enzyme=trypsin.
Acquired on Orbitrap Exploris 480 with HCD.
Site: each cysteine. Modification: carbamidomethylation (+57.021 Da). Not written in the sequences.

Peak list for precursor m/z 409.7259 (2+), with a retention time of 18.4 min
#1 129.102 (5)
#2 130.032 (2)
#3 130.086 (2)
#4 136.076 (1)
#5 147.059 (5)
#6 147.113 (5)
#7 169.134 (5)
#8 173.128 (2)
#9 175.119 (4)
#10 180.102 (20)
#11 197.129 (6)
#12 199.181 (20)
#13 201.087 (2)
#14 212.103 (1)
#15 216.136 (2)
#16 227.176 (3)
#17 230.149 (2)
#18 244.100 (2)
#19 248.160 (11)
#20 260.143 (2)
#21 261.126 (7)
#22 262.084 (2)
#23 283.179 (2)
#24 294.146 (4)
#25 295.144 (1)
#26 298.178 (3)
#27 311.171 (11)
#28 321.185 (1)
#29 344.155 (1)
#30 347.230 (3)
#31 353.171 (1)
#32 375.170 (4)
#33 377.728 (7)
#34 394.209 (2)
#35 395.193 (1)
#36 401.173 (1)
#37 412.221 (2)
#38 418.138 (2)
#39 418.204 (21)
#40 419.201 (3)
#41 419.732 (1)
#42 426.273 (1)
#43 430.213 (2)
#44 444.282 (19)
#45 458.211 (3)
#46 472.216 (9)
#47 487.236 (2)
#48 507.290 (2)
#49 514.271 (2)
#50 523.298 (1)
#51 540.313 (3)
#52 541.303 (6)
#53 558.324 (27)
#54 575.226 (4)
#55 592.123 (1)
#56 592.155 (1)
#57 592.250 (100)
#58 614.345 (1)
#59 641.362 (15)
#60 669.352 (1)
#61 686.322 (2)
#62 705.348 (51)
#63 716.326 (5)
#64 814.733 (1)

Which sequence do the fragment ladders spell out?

With m/z 409.7259 and charge 2+, the precursor has a neutral mass of 817.437 Da.

y series, C-terminal residue first, counted from water plus a proton (19.018):
y1 147.113: +128.095 = K
y2 248.160: +101.047 = T
y3 347.230: +99.070 = V
y4 444.282: +97.052 = P
y5 558.324: +114.042 = N
End of the y ladder to MH+: 260.12 = tentatively L/I + M(+15.99), or P + Y, order unknown

b series, read from the N-terminus, beginning at a proton (1.007):
b2 261.126: +260.119 = tentatively L/I + M(+15.99), or P + Y, order unknown
b3 375.170: +114.044 = N
b4 472.216: +97.046 = P
Beyond the last b ion, up to the whole peptide (MH+, less water): 328.22 = an unresolved gap

So far the sequence reads <gap 260.119>NPVTK, with masses in place of the unread parts.

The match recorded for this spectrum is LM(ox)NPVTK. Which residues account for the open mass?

The gap of 260.119 is LM(ox), calculated 260.119.
Peptide mass: 817.437 Da (calculated).

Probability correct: 0.99
Marked peaks:
147.113 → y1+
248.160 → y2+
347.230 → y3+
444.282 → y4+
558.324 → y5+
261.126 → b2+
375.170 → b3+
472.216 → b4+
129.102 → y1-H2O+
130.086 → y1-NH3+
230.149 → y2-H2O+
426.273 → y4-H2O+
540.313 → y5-H2O+
541.303 → y5-NH3+
641.362 → y6-CH4SO+
197.129 → b2-CH4SO+
311.171 → b3-CH4SO+
507.290 → b5-CH4SO+
377.728 → precursor-CH4SO++
298.178 → PVT internal
412.221 → NPVT internal